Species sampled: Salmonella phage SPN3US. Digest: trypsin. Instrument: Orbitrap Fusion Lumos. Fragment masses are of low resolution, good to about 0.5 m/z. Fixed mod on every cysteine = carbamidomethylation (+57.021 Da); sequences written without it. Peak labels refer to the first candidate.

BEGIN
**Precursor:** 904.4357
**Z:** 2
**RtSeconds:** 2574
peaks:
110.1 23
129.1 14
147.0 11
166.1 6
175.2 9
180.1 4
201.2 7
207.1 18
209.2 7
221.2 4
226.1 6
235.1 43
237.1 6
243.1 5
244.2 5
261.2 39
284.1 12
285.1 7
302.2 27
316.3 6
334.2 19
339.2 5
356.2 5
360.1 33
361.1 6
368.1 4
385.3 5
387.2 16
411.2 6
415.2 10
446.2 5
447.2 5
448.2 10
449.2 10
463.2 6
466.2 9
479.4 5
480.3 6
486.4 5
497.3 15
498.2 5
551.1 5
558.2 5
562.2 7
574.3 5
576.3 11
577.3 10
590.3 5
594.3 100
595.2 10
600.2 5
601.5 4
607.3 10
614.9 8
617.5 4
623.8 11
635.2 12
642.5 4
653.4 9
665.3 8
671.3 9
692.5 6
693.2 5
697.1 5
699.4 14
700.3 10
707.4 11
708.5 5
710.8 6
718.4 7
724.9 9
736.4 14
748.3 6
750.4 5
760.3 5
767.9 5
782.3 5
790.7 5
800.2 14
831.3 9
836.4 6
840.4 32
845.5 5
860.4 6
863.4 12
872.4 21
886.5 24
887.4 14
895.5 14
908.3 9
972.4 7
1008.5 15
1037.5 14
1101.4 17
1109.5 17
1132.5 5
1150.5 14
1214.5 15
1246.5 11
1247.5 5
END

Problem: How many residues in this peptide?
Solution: Residue count: 16.

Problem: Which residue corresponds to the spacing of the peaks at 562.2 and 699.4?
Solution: The interval measures 137.2 and matches histidine (H), residue mass 137.1.

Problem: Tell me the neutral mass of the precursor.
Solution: That works out to 1806.857 Da: (m/z − 1.00728) × 2.

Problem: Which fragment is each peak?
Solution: 147.0 [y1]; 261.2 [y2]; 360.1 [y3]; 497.3 [y4]; 594.3 [y5]; 707.4 [y6]; 836.4 [y7]; 1008.5 [y9]; 1109.5 [y10]; 1246.5 [y11]; 623.8 [y11²⁺]; 302.2 [b3]; 415.2 [b4]; 562.2 [b5]; 699.4 [b6]; 800.2 [b7]; 972.4 [b9]; 1101.4 [b10]; 1214.5 [b11]; 724.9 [b13²⁺]; 831.3 [b15²⁺]; 129.1 [y1-H2O]; 243.1 [y2-H2O]; 480.3 [y4-NH3]; 576.3 [y5-H2O]; 284.1 [b3-H2O]; 782.3 [b7-H2O]; 387.2 [a4]; 671.3 [a6]; 895.5 [precursor-H2O²⁺]; 110.1 [imm(H)]; 361.1 [y3 isotope]; 498.2 [y4 isotope]; 595.2 [y5 isotope]; 708.5 [y6 isotope]; 1247.5 [y11 isotope]

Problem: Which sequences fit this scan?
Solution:
#1 VSDIM[Oxidation]HTGDEIPHVNK, 99%

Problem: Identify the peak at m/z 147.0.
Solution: That's y1 at m/z 147.0, in other words the last residue (K), charge 1+.

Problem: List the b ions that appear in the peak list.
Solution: b3, b4, b5, b6, b7, b9, b10, b11, b13 and b15.

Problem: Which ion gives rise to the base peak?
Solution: It is y5 at m/z 594.3: the last 5 residues (PHVNK), charge 1+.